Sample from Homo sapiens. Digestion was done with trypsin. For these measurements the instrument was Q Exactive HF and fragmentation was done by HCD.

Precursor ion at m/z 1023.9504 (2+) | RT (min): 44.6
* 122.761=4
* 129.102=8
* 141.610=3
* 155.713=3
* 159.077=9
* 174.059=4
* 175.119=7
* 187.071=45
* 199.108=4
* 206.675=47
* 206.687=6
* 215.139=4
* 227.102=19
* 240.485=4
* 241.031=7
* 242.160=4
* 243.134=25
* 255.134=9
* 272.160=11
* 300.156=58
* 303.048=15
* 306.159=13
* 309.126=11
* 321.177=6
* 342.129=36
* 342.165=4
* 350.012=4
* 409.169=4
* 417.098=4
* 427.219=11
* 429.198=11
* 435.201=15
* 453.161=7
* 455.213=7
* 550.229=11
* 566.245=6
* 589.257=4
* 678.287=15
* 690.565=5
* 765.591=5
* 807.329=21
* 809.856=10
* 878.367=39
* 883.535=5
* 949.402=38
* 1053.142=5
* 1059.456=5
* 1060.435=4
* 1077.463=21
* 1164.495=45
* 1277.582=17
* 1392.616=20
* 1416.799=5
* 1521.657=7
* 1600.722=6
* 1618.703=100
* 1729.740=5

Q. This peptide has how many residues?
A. The peptide is 18 residues long.

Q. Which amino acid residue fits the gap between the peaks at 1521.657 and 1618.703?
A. Gap of 97.046 observed, consistent with residue mass 97.053 for proline (P).

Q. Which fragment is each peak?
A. a2 at 159.08 | y1 at 175.12 | b2 at 187.07 | EP-CO internal at 199.11 | LE-CO internal at 215.14 | EP internal at 227.10 | LE internal at 243.13 | a3 at 272.16 | b3 at 300.16 | y2 at 306.16 | PED internal at 342.13 | b4 at 429.20 | y3 at 435.20 | PEDL internal at 455.21 | y4 at 550.23 | y5 at 678.29 | y6 at 807.33 | y14 2+ at 809.86 | y7 at 878.37 | y8 at 949.40 | y9-H2O at 1059.46 | y9-NH3 at 1060.44 | y9 at 1077.46 | y10 at 1164.50 | y11 at 1277.58 | y12 at 1392.62 | y13 at 1521.66 | y14 at 1618.70 | y15-H2O at 1729.74

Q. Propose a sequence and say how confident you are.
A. DALEPEDLSQAAEQDEMR (0.99)

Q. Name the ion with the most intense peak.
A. m/z 1618.703 is identified as y14, representing the last 14 residues (PEDLSQAAEQDEMR), charge 1+.

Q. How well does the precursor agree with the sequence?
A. Using the theoretical m/z of 1023.9497, one obtains an error of +0.7 ppm.